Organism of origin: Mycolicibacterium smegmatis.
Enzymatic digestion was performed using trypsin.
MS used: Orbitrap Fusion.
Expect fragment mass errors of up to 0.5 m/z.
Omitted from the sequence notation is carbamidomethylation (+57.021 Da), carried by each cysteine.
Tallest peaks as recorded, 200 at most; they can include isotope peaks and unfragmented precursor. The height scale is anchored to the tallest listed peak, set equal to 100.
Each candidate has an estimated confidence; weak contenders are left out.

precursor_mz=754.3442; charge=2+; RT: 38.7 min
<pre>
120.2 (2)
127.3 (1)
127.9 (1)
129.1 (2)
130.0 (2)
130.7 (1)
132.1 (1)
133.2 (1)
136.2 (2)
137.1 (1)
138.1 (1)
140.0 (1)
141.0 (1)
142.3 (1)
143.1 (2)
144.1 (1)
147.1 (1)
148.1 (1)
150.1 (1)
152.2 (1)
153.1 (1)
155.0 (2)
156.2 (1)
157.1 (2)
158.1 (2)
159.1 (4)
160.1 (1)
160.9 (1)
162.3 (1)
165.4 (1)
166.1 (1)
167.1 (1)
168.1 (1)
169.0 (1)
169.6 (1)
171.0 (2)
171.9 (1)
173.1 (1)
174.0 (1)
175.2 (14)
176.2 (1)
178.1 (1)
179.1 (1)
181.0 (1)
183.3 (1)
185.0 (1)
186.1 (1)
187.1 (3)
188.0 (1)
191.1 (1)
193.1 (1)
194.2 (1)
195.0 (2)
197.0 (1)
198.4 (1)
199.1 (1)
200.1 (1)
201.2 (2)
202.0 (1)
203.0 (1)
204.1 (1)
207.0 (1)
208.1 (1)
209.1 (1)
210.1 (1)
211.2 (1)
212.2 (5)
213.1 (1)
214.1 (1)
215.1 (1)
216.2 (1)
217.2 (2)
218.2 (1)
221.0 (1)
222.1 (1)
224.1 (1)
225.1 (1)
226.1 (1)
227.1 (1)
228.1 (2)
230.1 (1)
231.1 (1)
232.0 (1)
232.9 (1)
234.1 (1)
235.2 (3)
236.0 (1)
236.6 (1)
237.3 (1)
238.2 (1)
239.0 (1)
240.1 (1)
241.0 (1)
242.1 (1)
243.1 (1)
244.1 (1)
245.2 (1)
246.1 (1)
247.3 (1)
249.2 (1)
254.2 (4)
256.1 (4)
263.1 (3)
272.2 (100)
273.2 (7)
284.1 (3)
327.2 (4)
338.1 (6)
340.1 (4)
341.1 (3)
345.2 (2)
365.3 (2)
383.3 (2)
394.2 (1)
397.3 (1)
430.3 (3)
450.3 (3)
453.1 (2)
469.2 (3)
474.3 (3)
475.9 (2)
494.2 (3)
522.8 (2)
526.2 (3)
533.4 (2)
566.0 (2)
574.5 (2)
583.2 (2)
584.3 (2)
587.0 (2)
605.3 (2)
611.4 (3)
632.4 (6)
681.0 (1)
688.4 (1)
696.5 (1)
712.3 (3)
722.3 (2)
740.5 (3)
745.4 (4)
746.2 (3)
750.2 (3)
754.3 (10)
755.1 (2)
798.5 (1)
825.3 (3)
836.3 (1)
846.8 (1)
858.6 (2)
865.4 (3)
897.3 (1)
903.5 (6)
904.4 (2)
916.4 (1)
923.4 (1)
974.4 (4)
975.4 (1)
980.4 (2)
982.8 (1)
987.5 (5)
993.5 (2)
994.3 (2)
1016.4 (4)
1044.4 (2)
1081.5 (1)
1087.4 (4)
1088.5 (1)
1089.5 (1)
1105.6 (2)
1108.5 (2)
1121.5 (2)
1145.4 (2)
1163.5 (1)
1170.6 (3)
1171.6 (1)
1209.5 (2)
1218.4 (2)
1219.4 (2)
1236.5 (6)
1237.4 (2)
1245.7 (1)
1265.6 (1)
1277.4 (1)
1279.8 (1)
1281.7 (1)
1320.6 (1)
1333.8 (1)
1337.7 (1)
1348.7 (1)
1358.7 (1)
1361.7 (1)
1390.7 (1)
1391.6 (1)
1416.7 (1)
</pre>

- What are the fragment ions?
  y1 +R at 175.2; y2 +P at 272.2; y5 +HSD at 611.4; y7 +YE at 903.5; b2 +FD at 263.1; b11 at 1236.5; y1-H2O at 157.1; y2-H2O at 254.2; y6-H2O at 722.3; y10-H2O at 1170.6; a2 at 235.2; p-H2O 2+ at 745.4; y7 isotope at 904.4; y10-H2O isotope at 1171.6; b11 isotope at 1237.4

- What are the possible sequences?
  1. FDGTALYEHSDPR (99%)

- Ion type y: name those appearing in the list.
  y1, y2, y5 and y7.

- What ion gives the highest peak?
  mz=272.2; ion=y2; description=the last 2 residues (PR), charge 1+

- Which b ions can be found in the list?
  b2 and b11.

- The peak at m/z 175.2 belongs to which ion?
  What appears at m/z 175.2 is y1, namely the last residue (R), charge 1+.